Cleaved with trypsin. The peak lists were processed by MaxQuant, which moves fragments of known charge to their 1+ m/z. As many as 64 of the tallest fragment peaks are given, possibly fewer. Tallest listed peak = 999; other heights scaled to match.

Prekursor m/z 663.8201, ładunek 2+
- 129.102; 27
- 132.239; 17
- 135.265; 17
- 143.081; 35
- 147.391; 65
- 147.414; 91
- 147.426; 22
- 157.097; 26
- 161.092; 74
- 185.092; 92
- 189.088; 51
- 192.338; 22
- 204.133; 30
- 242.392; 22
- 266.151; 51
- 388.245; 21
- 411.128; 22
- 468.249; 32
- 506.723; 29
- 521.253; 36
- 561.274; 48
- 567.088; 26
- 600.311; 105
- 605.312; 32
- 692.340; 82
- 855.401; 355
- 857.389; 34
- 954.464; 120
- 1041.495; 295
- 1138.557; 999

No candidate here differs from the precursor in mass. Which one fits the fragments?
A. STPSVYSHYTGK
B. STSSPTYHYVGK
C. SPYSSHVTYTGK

A, sequence STPSVYSHYTGK.

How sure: very high
Matched peaks:
m/z 129.102: y1-18
m/z 157.097: PS-28 internal
m/z 161.092: a2
m/z 185.092: PS internal
m/z 189.088: b2
m/z 204.133: y2
m/z 468.249: y4
m/z 521.253: y9^2
m/z 561.274: y10-17^2
m/z 605.312: y5
m/z 692.340: y6
m/z 855.401: y7
m/z 954.464: y8
m/z 1041.495: y9
m/z 1138.557: y10